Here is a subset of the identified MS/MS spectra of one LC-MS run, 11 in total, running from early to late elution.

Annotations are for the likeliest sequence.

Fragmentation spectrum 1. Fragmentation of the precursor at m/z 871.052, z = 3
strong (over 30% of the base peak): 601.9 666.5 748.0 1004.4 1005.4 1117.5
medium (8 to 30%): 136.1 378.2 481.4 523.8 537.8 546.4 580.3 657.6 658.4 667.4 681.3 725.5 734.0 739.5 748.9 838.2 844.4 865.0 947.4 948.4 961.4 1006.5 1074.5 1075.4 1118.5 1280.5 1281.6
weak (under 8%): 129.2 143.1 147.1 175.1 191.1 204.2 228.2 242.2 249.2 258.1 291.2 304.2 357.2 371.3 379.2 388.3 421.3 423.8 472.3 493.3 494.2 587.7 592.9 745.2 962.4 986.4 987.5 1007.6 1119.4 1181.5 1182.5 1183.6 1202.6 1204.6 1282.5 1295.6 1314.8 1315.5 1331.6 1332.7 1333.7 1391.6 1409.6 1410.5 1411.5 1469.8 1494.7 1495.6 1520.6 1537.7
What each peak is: [(147.1, "y1"), (204.2, "y2"), (291.2, "y3"), (378.2, "y4"), (493.3, "y5"), (580.3, "y6"), (681.3, "y7"), (844.4, "y8"), (947.4, "y9"), (1004.4, "y10"), (1280.5, "y12"), (1409.6, "y13"), (1537.7, "y14"), (228.2, "b2"), (745.2, "b6"), (423.8, "b7(2+)"), (961.4, "b8"), (481.4, "b8(2+)"), (1074.5, "b9"), (537.8, "b9(2+)"), (1202.6, "b10"), (601.9, "b10(2+)"), (1331.6, "b11"), (666.5, "b11(2+)"), (1494.7, "b12"), (748.0, "b12(2+)"), (1204.6, "b21(2+)"), (986.4, "y10-H2O"), (1520.6, "y14-NH3"), (657.6, "b11-H2O(2+) or b11-NH3(2+)"), (1117.5, "y11 or b19(2+)"), (865.0, "parent-H2O(3+)"), (136.1, "Imm-Y"), (379.2, "y4 iso1"), (948.4, "y9 iso1"), (962.4, "b8 iso1"), (987.5, "y10-H2O iso1"), (1005.4, "y10 iso1"), (1075.4, "b9 iso1"), (1281.6, "y12 iso1"), (1332.7, "b11 iso1"), (1410.5, "y13 iso1"), (1495.6, "b12 iso1")]
Top hit: INNHEHTDIQEYIGCYTSDSSGK
Confidence: strong, 90%
Protein's organism: Homo sapiens

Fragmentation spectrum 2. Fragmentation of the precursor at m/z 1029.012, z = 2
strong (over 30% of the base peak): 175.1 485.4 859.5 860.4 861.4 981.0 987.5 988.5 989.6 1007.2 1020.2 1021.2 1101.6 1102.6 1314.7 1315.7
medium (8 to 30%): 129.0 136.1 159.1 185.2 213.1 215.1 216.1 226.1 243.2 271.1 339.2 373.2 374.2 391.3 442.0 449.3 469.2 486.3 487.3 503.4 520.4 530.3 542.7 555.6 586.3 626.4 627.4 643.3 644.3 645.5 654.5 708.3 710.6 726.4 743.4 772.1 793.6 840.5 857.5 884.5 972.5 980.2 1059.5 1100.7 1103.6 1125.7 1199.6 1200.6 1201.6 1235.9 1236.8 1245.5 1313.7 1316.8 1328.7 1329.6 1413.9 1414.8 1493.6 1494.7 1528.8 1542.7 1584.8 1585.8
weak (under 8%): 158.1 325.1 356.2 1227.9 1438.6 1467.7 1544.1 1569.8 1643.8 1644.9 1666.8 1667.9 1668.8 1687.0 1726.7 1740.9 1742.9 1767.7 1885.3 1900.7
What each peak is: [(175.1, "y1"), (391.3, "y3"), (520.4, "y4"), (1199.6, "y10"), (1328.7, "y11"), (1585.8, "y13"), (793.6, "y13(2+)"), (972.5, "b9"), (1438.6, "b13"), (1666.8, "b15"), (158.1, "y1-NH3"), (271.1, "y2-NH3"), (1467.7, "y12-NH3"), (1740.9, "y15-NH3"), (555.6, "b6-H2O"), (840.5, "b8-H2O"), (373.2, "y3-H2O or a4"), (1020.2, "parent-H2O(2+)"), (136.1, "Imm-Y"), (1200.6, "y10 iso1"), (1329.6, "y11 iso1")]
Top hit: LSVTATRENMAYTVECLR
Confidence: strong, 90%
Protein's organism: Homo sapiens

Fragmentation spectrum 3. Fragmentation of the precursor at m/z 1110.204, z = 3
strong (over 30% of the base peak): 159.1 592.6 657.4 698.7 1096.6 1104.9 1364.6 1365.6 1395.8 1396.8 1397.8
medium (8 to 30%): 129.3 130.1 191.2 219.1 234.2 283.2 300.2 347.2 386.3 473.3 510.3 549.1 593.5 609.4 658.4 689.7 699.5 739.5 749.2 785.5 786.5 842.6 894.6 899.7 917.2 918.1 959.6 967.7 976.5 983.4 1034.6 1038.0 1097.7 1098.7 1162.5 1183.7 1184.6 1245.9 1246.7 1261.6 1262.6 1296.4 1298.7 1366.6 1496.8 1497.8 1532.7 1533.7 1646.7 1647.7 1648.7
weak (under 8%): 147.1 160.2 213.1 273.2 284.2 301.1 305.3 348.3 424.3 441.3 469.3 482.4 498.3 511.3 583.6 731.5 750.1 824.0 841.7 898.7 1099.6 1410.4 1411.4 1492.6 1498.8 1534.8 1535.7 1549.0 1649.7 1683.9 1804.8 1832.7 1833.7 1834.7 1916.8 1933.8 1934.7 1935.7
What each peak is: [(147.1, "y1"), (234.2, "y2"), (473.3, "y5"), (657.4, "y7"), (785.5, "y8"), (898.7, "y9"), (1096.6, "y11"), (549.1, "y11(2+)"), (1183.7, "y12"), (592.6, "y12(2+)"), (1298.7, "y13"), (1395.8, "y14"), (698.7, "y14(2+)"), (1496.8, "y15"), (749.2, "y15(2+)"), (983.4, "y19(2+)"), (1034.6, "y20(2+)"), (1245.9, "y24(2+)"), (1296.4, "y25(2+)"), (1410.4, "y27(2+)"), (219.1, "b2"), (347.2, "b3"), (510.3, "b4"), (609.4, "b5"), (976.5, "b8"), (1162.5, "b10"), (1261.6, "b11"), (1364.6, "b12"), (731.5, "b13(2+)"), (1532.7, "b14"), (1646.7, "b15"), (824.0, "b15(2+)"), (1832.7, "b16"), (917.2, "b16(2+)"), (1933.8, "b17"), (967.7, "b17(2+)"), (130.1, "y1-NH3"), (1916.8, "b17-NH3"), (191.2, "a2"), (159.1, "Imm-W"), (511.3, "b4 iso1"), (658.4, "y7 iso1"), (786.5, "y8 iso1"), (1097.7, "y11 iso1"), (1184.6, "y12 iso1"), (1262.6, "b11 iso1"), (1365.6, "b12 iso1"), (1396.8, "y14 iso1"), (1533.7, "b14 iso1"), (1934.7, "b17 iso1")]
Top hit: AFQYVETHGEVCPANWTPDSPTIKPSPAASK
Confidence: strong, 90%
Protein's organism: Homo sapiens

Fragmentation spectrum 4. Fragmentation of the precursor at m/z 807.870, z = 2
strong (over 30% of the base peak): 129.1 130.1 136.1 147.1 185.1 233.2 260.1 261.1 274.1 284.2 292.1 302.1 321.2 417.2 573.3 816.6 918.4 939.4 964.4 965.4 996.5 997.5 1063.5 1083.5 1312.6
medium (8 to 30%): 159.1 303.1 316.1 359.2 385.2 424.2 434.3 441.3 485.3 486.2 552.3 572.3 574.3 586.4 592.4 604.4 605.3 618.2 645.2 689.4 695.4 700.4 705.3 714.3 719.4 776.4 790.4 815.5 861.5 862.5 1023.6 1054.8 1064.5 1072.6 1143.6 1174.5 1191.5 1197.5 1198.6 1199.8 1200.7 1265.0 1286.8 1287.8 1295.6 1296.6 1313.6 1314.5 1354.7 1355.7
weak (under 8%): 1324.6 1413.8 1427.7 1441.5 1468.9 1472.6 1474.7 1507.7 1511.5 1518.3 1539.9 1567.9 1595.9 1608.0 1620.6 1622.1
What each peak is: [(147.1, "y1"), (260.1, "y2"), (359.2, "y3"), (604.4, "y5"), (719.4, "y6"), (790.4, "y7"), (861.5, "y8"), (964.4, "y9"), (1063.5, "y10"), (1191.5, "y11"), (1354.7, "y12"), (261.1, "b2"), (424.2, "b3"), (552.3, "b4"), (129.1, "y1-H2O"), (586.4, "y5-H2O"), (1174.5, "y11-NH3"), (233.2, "a2"), (136.1, "Imm-Y"), (862.5, "y8 iso1"), (965.4, "y9 iso1"), (1064.5, "y10 iso1"), (1355.7, "y12 iso1")]
Top hit: MEYQVCAADMNVLK
Confidence: strong, 90%
Protein's organism: Homo sapiens

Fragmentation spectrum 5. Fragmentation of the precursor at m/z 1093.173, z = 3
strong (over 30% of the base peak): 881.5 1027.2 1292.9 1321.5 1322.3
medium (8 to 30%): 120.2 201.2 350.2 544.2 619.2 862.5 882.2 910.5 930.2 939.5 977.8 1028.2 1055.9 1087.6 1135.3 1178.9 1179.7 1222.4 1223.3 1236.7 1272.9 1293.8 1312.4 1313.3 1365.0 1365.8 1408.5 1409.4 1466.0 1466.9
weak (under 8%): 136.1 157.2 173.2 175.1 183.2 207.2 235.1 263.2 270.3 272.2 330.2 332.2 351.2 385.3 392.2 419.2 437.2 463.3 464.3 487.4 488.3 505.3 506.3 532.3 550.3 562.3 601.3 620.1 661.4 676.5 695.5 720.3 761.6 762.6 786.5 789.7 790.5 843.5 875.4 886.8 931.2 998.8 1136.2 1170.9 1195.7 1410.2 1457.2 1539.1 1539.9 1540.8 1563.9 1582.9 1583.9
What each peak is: [(175.1, "y1"), (272.2, "y2"), (385.3, "y3"), (1236.7, "y11"), (676.5, "y12(2+)"), (761.6, "y14(2+)"), (886.8, "y16(2+)"), (930.2, "y17(2+)"), (998.8, "y18(2+)"), (1027.2, "y19(2+)"), (1135.3, "y21(2+)"), (1178.9, "y22(2+)"), (1222.4, "y23(2+)"), (1272.9, "y24(2+)"), (1321.5, "y25(2+)"), (881.5, "y25(3+)"), (1365.0, "y26(2+)"), (910.5, "y26(3+)"), (1408.5, "y27(2+)"), (939.5, "y27(3+)"), (1466.0, "y28(2+)"), (977.8, "y28(3+)"), (1582.9, "y30(2+)"), (201.2, "b2"), (463.3, "b4"), (550.3, "b5"), (330.2, "b3-H2O"), (532.3, "b5-H2O"), (173.2, "a2"), (619.2, "b6-H2O or y11(2+)"), (1055.9, "y30(3+) or b21-H2O(2+)"), (1087.6, "parent-H2O(3+)"), (120.2, "Imm-F"), (136.1, "Imm-Y"), (464.3, "b4 iso1")]
Top hit: LSFDSSPTSSTDGHSSYGLDSGFCTISRLPR
Confidence: strong, 90%
Protein's organism: Homo sapiens

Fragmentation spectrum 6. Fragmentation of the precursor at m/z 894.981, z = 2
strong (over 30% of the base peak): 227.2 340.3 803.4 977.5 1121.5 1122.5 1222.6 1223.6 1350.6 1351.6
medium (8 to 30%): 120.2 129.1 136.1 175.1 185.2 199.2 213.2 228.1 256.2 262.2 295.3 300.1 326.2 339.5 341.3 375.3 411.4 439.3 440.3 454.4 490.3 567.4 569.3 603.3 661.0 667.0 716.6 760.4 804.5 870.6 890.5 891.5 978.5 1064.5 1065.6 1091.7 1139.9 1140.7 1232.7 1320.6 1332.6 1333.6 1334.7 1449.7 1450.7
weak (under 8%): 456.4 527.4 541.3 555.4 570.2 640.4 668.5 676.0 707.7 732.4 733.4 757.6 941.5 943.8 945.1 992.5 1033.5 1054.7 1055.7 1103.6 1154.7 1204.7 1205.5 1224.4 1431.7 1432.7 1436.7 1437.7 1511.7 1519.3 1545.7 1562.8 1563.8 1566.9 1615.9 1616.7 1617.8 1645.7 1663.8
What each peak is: [(175.1, "y1"), (262.2, "y2"), (375.3, "y3"), (490.3, "y4"), (603.3, "y5"), (803.4, "y7"), (890.5, "y8"), (977.5, "y9"), (1064.5, "y10"), (1121.5, "y11"), (1222.6, "y12"), (1350.6, "y13"), (676.0, "y13(2+)"), (1449.7, "y14"), (1562.8, "y15"), (227.2, "b2"), (340.3, "b3"), (439.3, "b4"), (567.4, "b5"), (668.5, "b6"), (1103.6, "y11-H2O"), (1204.7, "y12-H2O"), (1205.5, "y12-NH3"), (1332.6, "y13-H2O"), (1333.6, "y13-NH3"), (667.0, "y13-H2O(2+)"), (1431.7, "y14-H2O"), (716.6, "y14-H2O(2+)"), (1545.7, "y15-NH3"), (199.2, "a2"), (411.4, "a4"), (640.4, "a6"), (804.5, "y7 iso1"), (891.5, "y8 iso1"), (978.5, "y9 iso1"), (1122.5, "y11 iso1"), (1223.6, "y12 iso1"), (1334.7, "y13-NH3 iso1"), (1351.6, "y13 iso1"), (1450.7, "y14 iso1"), (1563.8, "y15 iso1")]
Top hit: LLLVQTGSSSPCLDLSR
Confidence: strong, 90%
Protein's organism: Homo sapiens

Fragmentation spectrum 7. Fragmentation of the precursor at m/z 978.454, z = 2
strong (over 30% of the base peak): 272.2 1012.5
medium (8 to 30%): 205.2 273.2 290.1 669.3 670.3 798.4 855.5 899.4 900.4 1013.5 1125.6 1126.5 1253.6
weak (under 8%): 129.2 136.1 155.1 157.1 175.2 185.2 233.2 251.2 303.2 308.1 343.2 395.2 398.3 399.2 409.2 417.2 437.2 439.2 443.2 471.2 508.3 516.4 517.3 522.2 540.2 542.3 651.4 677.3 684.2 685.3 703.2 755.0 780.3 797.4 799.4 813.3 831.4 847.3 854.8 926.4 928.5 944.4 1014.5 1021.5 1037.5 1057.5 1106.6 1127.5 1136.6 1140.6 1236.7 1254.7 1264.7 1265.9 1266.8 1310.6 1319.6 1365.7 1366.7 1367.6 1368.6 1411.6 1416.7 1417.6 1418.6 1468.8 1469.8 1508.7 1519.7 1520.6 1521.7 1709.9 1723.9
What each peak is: [(175.2, "y1"), (272.2, "y2"), (669.3, "y6"), (798.4, "y7"), (899.4, "y8"), (1012.5, "y9"), (1125.6, "y10"), (1253.6, "y11"), (1416.7, "y12"), (1519.7, "y13"), (233.2, "b2"), (290.1, "b3"), (437.2, "b4"), (540.2, "b5"), (703.2, "b6"), (831.4, "b7"), (944.4, "b8"), (1057.5, "b9"), (157.1, "y1-H2O"), (651.4, "y6-H2O"), (780.3, "y7-H2O"), (1236.7, "y11-NH3"), (522.2, "b5-H2O"), (685.3, "b6-H2O"), (813.3, "b7-H2O"), (926.4, "b8-H2O"), (1366.7, "b12-H2O"), (205.2, "a2"), (409.2, "a4"), (136.1, "Imm-Y"), (670.3, "y6 iso1"), (799.4, "y7 iso1"), (900.4, "y8 iso1"), (1013.5, "y9 iso1"), (1126.5, "y10 iso1"), (1254.7, "y11 iso1"), (1417.6, "y12 iso1"), (1520.6, "y13 iso1")]
Top hit: TMGFCYQILTEPNADPR
Confidence: strong, 90%
Protein's organism: Homo sapiens

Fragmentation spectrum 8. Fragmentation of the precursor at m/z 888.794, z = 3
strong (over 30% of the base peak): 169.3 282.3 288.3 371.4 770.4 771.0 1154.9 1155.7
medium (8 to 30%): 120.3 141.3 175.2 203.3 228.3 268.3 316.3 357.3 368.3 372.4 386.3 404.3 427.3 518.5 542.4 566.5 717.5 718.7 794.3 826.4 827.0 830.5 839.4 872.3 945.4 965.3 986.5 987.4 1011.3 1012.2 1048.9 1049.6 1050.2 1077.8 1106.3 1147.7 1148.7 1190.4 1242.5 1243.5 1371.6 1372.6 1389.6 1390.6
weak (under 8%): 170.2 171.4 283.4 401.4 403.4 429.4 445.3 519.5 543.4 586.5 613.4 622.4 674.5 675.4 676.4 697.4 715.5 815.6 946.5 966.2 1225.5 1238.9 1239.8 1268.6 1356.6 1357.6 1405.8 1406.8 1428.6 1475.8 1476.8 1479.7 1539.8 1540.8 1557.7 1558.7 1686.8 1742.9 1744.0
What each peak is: [(175.2, "y1"), (288.3, "y2"), (403.4, "y3"), (717.5, "y6"), (830.5, "y7"), (1147.7, "y10"), (674.5, "y12(2+)"), (1475.8, "y13"), (872.3, "y16(2+)"), (965.3, "y18(2+)"), (1077.8, "y21(2+)"), (1106.3, "y22(2+)"), (1154.9, "y23(2+)"), (770.4, "y23(3+)"), (1190.4, "y24(2+)"), (1238.9, "y25(2+)"), (826.4, "y25(3+)"), (357.3, "b4"), (386.3, "y3-NH3"), (268.3, "b3-H2O"), (586.5, "b14-H2O(2+)"), (718.7, "y6 iso1"), (1148.7, "y10 iso1")]
Top hit: TSPAPGGPAGEGPLQSLTCLIGEKDLR
Confidence: strong, 90%
Protein's organism: Homo sapiens

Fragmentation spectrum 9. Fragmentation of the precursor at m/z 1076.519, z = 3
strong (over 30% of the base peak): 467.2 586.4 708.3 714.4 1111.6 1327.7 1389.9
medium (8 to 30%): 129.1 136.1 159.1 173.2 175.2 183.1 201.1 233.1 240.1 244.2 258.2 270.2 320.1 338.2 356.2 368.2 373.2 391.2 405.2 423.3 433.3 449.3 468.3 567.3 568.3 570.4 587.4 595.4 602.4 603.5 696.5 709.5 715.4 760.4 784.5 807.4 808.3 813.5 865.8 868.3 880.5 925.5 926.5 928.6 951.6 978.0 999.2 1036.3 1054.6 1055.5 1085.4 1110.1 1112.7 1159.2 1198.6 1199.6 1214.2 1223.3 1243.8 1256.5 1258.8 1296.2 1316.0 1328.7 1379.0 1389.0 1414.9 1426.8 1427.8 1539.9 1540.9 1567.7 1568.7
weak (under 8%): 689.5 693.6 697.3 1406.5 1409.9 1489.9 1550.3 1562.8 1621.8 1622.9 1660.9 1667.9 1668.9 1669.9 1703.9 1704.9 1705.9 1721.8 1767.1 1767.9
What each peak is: [(175.2, "y1"), (602.4, "y6"), (868.3, "y8"), (925.5, "y9"), (1256.5, "y12"), (1567.7, "y15"), (784.5, "y15(2+)"), (928.6, "y18(2+)"), (1159.2, "y22(2+)"), (1258.8, "y24(2+)"), (1316.0, "y25(2+)"), (338.2, "b3"), (1660.9, "b15"), (258.2, "y2-H2O"), (233.1, "b2-H2O"), (320.1, "b3-H2O"), (433.3, "b4-H2O"), (1223.3, "y23(2+) or b23-H2O(2+)"), (136.1, "Imm-Y"), (1568.7, "y15 iso1")]
Top hit: YSSIFNAQFTNVCGKPTLAEMGCYGLGVTR
Confidence: strong, 90%
Protein's organism: Homo sapiens

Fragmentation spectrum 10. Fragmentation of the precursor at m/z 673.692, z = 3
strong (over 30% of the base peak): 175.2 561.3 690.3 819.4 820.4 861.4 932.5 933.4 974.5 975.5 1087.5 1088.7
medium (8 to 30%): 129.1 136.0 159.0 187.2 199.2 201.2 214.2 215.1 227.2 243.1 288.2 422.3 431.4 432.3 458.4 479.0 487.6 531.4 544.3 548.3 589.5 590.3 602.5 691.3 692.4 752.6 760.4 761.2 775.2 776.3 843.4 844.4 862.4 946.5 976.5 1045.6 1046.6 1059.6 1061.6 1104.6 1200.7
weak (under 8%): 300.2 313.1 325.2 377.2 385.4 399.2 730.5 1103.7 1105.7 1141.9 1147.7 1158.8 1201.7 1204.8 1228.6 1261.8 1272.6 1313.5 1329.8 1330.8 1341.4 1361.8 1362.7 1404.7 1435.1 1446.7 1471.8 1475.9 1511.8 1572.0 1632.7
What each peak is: [(175.2, "y1"), (288.2, "y2"), (201.2, "y3(2+)"), (458.4, "y4"), (561.3, "y5"), (690.3, "y6"), (819.4, "y7"), (932.5, "y8"), (1045.6, "y9"), (1158.8, "y10"), (1471.8, "y13"), (548.3, "b4"), (760.4, "b6"), (861.4, "b7"), (431.4, "b7(2+)"), (974.5, "b8"), (487.6, "b8(2+)"), (1087.5, "b9"), (1200.7, "b10"), (1329.8, "b11"), (843.4, "b7-H2O"), (544.3, "b9(2+) or y5-NH3"), (136.0, "Imm-Y"), (761.2, "b6 iso1"), (820.4, "y7 iso1"), (862.4, "b7 iso1"), (933.4, "y8 iso1"), (975.5, "b8 iso1"), (1046.6, "y9 iso1"), (1088.7, "b9 iso1"), (1201.7, "b10 iso1"), (1330.8, "b11 iso1")]
Top hit: DRYLPDTLLLEECGLLR
Confidence: strong, 90%
Protein's organism: Homo sapiens

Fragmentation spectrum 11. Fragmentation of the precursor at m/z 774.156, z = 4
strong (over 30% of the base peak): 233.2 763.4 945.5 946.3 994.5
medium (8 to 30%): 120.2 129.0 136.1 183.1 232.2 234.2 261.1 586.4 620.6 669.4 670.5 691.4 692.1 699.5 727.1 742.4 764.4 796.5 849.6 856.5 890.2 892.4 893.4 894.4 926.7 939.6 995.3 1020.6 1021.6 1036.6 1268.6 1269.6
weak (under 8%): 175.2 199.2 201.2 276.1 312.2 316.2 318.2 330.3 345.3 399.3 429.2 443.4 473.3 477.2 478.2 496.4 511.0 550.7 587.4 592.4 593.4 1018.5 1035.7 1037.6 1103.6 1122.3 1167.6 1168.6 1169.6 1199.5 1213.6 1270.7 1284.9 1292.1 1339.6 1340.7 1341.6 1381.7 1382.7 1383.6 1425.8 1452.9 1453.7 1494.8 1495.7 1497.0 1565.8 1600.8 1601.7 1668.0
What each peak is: [(175.2, "y1"), (232.2, "y2"), (763.4, "y7"), (892.4, "y8"), (1020.6, "y9"), (511.0, "y9(2+)"), (1167.6, "y10"), (1268.6, "y11"), (1381.7, "y12"), (691.4, "y12(2+)"), (1494.8, "y13"), (945.5, "y25(3+)"), (994.5, "y26(3+)"), (261.1, "b2"), (318.2, "b3"), (1213.6, "b10"), (699.5, "b12(2+)"), (233.2, "a2"), (120.2, "Imm-F"), (764.4, "y7 iso1"), (893.4, "y8 iso1"), (1021.6, "y9 iso1"), (1168.6, "y10 iso1"), (1269.6, "y11 iso1"), (1382.7, "y12 iso1")]
Top hit: IFGPIWNRDNIACVILTFKEPFGTEGR
Confidence: strong, 90%
Protein's organism: Homo sapiens

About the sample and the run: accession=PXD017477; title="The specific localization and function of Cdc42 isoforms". Sample from Homo sapiens. Recorded for this sample: strain: HEK; material: cell lysate; extract: GFP-Trap immunoprecipitation, on-bead trypsin/LysC digest; time: 2 days after transfection. Proteins were subjected to digestion with trypsin. Peptides were fragmented with HCD and the spectra were recorded on Orbitrap Fusion. Fragment tolerance: 0.5 m/z.